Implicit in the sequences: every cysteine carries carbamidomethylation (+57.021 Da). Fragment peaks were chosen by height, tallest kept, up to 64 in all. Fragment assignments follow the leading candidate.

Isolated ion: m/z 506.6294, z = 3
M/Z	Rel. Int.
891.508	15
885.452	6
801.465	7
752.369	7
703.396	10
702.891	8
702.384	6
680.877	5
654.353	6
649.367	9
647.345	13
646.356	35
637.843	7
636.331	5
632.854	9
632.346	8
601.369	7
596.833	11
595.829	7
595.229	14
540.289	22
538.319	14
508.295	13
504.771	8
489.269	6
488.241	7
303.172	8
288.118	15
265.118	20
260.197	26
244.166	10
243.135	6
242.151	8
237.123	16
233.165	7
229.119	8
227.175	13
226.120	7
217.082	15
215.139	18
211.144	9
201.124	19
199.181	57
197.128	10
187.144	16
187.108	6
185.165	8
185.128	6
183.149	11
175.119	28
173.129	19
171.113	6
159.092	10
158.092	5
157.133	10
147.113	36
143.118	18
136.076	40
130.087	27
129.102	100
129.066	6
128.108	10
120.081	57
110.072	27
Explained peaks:
147.113 y1
260.197 y2
649.367 y5
891.508 y7
538.319 y9 2+
595.829 y10 2+
646.356 y11 2+
702.891 y12 2+
227.175 b2
129.102 y1-H2O
130.087 y1-NH3
632.346 y5-NH3
637.843 y11-NH3 2+
199.181 a2
288.118 int. TDA
120.081 imm. F
703.396 y12 2+ isotope
Top candidate: LITDALNKNQFLK (very strong, 99%)
Modified residues: none
Theoretical neutral mass: 1516.8613 Da
Precursor mass error: +3.3 ppm
Explained intensity: 45%
Bonds covered: 8 of 12
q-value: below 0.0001
Measured neutral mass: 1516.866 Da
Residues whose order the peaks leave open: A5-L6, N7-K8, N9-F11

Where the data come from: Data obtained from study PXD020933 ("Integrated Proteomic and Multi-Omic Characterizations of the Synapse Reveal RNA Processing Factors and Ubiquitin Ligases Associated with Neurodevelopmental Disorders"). Species listed for the study: Homo sapiens and Mus musculus. Enzymatic digestion was performed using trypsin. Fragmentation by HCD; spectra measured on Q Exactive.